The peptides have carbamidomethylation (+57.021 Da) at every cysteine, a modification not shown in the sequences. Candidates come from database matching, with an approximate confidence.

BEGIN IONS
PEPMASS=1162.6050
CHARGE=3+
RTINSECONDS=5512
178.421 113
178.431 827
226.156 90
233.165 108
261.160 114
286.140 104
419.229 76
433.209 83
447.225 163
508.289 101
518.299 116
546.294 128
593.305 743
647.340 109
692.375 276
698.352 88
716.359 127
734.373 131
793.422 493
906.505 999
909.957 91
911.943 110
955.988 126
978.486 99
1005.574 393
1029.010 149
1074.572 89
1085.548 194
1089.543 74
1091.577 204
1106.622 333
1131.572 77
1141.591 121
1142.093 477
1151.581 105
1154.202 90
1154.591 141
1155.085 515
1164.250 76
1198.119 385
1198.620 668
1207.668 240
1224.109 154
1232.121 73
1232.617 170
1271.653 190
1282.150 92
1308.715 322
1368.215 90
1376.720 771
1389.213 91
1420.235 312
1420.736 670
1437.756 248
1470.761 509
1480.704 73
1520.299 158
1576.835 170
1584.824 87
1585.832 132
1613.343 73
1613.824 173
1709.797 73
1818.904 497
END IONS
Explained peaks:
593.31  y(5)
692.38  y(6) +V
793.42  y(7) +T
906.51  y(8) +I
1005.57  y(9) +V
1106.62  y(10) +T
1207.67  y(11) +T
1308.72  y(12) +T
1437.76  y(13) +E
1584.82  y(14) +F
1085.55  y(19)++
1198.12  y(21)++ +PK
1271.65  y(22)++ +F
1376.72  y(24)++ +PL
1420.24  y(25)++ +S
1470.76  y(26)++ +T
1520.30  y(27)++ +V
261.16  b(2) +LF
447.23  b(4) +GE
546.29  b(5) +V
647.34  b(6) +T
734.37  b(7) +S
1091.58  b(10) +PLF
1576.84  b(14)
1089.54  b(19)++
1420.74  y(13)-NH3
1368.22  y(24)-NH3++
716.36  b(7)-H2O
1232.12  b(22)-H2O++
1232.62  b(22)-NH3++
1282.15  b(23)-NH3++
1389.21  b(25)-NH3++
233.17  a(2)
419.23  a(4)
518.30  a(5)
226.16  int PK
286.14  int GEV
433.21  int FGEV
1198.62  y(21)++ isotope
1585.83  y(14) isotope
ID: LFGEVTSPLFPKPYPNNFETTTVITVPTGYR
Conf.: almost certain
PTMs: none; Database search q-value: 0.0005; Protein: Complement C1r subcomponent (C1R, P00736); Location: 25-55; Species: Homo sapiens; Observed mass: 3484.793 Da

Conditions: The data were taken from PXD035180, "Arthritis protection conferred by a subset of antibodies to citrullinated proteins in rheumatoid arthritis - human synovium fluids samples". Sample species: Homo sapiens. Conditions of this sample: material: synovial fluid, immunoprecipitated; clinical group: rheumatoid arthritis. Protease: trypsin. These are HCD spectra acquired on Orbitrap Fusion Lumos.